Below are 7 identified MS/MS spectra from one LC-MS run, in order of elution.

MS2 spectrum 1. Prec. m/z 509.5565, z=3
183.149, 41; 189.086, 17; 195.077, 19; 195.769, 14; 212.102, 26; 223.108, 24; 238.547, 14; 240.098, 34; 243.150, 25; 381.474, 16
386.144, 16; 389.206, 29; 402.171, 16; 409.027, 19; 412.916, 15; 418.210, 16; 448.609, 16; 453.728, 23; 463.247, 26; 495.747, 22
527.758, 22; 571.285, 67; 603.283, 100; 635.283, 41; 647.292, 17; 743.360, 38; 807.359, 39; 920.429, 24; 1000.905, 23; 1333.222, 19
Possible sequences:
  EQSEM(+15.99)EIDM(+15.99)ARR (90%)
PTMs: oxidation on M5 and oxidation on M9; Explained intensity: 30%; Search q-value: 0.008; Protein's organism: Chlorobaculum tepidum
Fragment annotation: b2-H2O 240.098, y6^2 389.206, y7^2 453.728, y10-CH4SO^2 603.283, y10^2 635.283, y5-NH3 647.292

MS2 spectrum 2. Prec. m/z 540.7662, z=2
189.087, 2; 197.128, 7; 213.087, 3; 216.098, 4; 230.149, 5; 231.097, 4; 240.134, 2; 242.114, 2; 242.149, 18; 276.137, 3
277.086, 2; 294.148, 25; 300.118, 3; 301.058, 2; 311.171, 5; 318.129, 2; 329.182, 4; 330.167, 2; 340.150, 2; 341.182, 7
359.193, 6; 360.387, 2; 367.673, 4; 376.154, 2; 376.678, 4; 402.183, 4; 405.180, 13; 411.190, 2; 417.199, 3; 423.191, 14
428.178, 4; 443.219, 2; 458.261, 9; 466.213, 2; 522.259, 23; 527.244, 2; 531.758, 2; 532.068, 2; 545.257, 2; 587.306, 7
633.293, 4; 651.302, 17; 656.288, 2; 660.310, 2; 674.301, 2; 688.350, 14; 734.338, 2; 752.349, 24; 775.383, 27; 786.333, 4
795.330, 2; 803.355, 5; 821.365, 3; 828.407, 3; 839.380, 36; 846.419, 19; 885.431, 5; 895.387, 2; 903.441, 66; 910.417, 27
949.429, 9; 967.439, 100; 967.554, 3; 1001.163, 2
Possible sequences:
  IGASTEVEM(+15.99)K (99%)
PTMs: oxidation on M9; Explained intensity: 87%; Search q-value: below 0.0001; Protein's organism: Chlorobaculum tepidum
Fragment annotation: internal ST 189.087, internal TE-H2O 213.087, internal GAS 216.098, y2-CH4SO 230.149, internal TE 231.097, b3 242.149, y2-H2O 276.137, internal EM(+15.99) 277.086, y2 294.148, internal STE-H2O 300.118, b4-H2O 311.171, internal STE 318.129, b4 329.182, internal TEV 330.167, y3-CH4SO 359.193, y6-H2O^2 367.673, internal VEM(+15.99) 376.154, y6^2 376.678, y3-H2O 405.180, y7-H2O^2 411.190, internal STEV 417.199, y3 423.191, y4-CH4SO 458.261, y4 522.259, p-H2O^2 531.758, y5-CH4SO 587.306, y5-H2O 633.293, y5 651.302, y6-CH4SO 688.350, y6-H2O 734.338, y6 752.349, y7-CH4SO 775.383, y7-H2O 821.365, y7 839.380, y8-CH4SO 846.419, y9-CH4SO 903.441, y8 910.417, y9-H2O 949.429, y9 967.439

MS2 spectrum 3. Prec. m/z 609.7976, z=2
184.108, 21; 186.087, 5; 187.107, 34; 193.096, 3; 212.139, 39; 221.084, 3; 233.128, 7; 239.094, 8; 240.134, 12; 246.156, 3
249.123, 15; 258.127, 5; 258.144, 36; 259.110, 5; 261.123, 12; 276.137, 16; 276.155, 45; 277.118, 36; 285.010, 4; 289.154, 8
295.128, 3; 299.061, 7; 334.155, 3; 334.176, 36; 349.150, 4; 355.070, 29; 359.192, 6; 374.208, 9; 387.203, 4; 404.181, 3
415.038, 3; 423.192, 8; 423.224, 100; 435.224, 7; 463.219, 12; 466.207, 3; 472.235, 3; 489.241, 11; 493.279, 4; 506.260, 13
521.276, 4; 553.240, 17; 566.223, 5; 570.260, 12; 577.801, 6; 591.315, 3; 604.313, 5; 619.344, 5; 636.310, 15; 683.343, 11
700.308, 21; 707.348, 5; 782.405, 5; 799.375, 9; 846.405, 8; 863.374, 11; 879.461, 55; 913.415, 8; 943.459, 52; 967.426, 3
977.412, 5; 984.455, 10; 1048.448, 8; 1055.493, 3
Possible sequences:
  M(+15.99)KPYIFM(+15.99)EK (99%)
PTMs: oxidation on M1 and oxidation on M7; Explained intensity: 41%; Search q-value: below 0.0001; Protein's organism: Chlorobaculum tepidum
Fragment annotation: b2-CH4SO 212.139, b2-H2O 258.127, y2-H2O 258.144, b2-NH3 259.110, b2 276.137, y2 276.155, y4-NH3^2 277.118, y3-CH4SO 359.192, internal PYI 374.208, y3 423.192, b7-H2O^2 463.219, y7^2 472.235, y4-CH4SO 506.260, internal PYIF 521.276, y4-NH3 553.240, y4 570.260, p-CH4SO^2 577.801, y5-CH4SO 619.344, y5 683.343, y6-CH4SO 782.405, y6 846.405, y7-CH4SO 879.461

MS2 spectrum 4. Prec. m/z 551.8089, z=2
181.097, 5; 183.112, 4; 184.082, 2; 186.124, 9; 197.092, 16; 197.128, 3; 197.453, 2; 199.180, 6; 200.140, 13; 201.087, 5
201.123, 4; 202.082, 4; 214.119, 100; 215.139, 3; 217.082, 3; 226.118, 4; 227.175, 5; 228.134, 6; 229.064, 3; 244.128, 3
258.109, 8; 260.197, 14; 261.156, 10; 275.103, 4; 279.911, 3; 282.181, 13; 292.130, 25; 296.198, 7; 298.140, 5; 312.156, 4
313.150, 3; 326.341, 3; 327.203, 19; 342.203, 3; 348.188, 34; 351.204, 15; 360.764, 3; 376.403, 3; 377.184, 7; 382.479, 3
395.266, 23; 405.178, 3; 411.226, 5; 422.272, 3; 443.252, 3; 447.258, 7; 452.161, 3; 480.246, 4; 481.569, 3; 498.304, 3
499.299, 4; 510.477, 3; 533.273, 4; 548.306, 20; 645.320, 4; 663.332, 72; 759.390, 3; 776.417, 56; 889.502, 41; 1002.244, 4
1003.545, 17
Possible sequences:
  VNLIDTVSNK (99%)
PTMs: none; Explained intensity: 69%; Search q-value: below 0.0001; Protein's organism: Chlorobaculum tepidum
Fragment annotation: internal TV-H2O 183.112, a2 186.124, b2-NH3 197.092, internal LI-CO 199.180, internal NL-CO 200.140, internal TV 201.123, internal SN 202.082, b2 214.119, internal DT 217.082, internal LI 227.175, internal NL 228.134, y2-NH3 244.128, y2 261.156, b3 327.203, internal LID 342.203, y3 348.188, internal LIDT 443.252, y4 447.258, y5 548.306, y6-H2O 645.320, y6 663.332, y7-NH3 759.390, y7 776.417, y8 889.502, y9 1003.545

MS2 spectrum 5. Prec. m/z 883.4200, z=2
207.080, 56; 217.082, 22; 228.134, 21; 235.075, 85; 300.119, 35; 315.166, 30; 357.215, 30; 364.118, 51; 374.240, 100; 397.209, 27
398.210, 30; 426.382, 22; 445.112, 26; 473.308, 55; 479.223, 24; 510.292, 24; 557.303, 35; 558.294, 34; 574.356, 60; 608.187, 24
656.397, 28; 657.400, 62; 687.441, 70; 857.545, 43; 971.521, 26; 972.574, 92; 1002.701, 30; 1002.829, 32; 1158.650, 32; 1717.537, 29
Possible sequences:
  M(+15.99)SEEDWDAVLTVNLK (99%)
PTMs: oxidation on M1; Explained intensity: 65%; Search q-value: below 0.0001; Protein's organism: Chlorobaculum tepidum
Fragment annotation: a2 207.080, internal SE 217.082, internal NL 228.134, b2 235.075, b3-CH4SO 300.119, internal TVN 315.166, y3-NH3 357.215, b3 364.118, y3 374.240, y4 473.308, y5 574.356, b5 608.187, y6 687.441, y8 857.545, y9 972.574, y10 1158.650

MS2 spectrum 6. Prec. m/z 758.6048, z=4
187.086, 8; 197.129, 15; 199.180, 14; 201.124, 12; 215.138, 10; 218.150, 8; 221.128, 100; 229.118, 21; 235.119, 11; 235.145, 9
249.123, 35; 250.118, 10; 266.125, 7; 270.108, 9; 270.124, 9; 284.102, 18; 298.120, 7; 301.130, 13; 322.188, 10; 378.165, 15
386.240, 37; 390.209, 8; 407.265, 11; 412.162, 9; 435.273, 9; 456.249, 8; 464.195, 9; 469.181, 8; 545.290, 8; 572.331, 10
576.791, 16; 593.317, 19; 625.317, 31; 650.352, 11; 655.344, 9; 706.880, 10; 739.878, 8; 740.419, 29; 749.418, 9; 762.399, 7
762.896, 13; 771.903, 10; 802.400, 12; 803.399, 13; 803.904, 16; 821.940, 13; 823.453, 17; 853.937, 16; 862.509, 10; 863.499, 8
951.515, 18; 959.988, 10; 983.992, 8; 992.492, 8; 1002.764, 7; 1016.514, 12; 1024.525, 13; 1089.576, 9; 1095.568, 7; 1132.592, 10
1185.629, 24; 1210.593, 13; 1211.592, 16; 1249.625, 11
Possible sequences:
  TFEWNGEWNYVELNPHQM(+15.99)PAHIFR (90%)
PTMs: oxidation on M18; Explained intensity: 42%; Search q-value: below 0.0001; Protein's organism: Chlorobaculum tepidum
Fragment annotation: a2 221.128, b2 249.123, y2 322.188, b3 378.165, y3 435.273, internal WNY 464.195, y4 572.331, y9^2 576.791, y10-CH4SO^2 593.317, y10^2 625.317, y6 740.419, y13^2 803.399, y13^2 13C 803.904, y7-CH4SO 823.453, y8-CH4SO 951.515, y10-CH4SO 1185.629, y10 1249.625

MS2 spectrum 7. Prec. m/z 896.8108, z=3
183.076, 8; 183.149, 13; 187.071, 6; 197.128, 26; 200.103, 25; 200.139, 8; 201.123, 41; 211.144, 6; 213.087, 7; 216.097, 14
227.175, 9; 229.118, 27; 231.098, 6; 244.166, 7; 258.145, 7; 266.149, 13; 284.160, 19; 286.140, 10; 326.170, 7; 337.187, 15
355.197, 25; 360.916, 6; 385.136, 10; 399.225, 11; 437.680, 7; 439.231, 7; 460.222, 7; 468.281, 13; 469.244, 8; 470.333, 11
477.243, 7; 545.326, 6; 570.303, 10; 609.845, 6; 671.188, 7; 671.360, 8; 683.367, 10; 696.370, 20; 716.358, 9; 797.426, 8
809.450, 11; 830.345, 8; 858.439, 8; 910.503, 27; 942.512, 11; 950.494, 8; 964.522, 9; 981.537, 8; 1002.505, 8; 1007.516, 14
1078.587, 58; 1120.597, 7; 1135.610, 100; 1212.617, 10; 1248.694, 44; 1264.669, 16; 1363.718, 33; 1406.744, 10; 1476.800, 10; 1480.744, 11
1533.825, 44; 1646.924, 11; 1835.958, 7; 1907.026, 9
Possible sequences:
  VEPVSAISAGMIGLDIGPATIETYRK (99%)
PTMs: none; Explained intensity: 63%; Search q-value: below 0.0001; Protein's organism: Chlorobaculum tepidum
Fragment annotation: internal PV 197.128, a2 201.123, internal ET-H2O 213.087, internal SAG 216.097, b2 229.118, internal ET 231.098, internal VSA 258.145, internal PVS-H2O 266.149, internal PVS 284.160, internal GLD 286.140, b3 326.170, internal PVSA 355.197, internal IGLD 399.225, internal PVSAI 468.281, y5 696.370, y6 809.450, y7 910.503, y8 981.537, y9 1078.587, y10 1135.610, b13 1212.617, y11 1248.694, y12 1363.718, y13 1476.800, y14 1533.825, y15 1646.924

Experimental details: The sample under study is from Chlorobaculum tepidum TLS. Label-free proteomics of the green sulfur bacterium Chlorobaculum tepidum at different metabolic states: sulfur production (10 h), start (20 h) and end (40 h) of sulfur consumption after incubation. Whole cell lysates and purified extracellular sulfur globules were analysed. Experimental condition: material: whole cell lysate; time: 40 hours post incubation. Protease for the digest: trypsin. For these spectra the fragmentation method was HCD.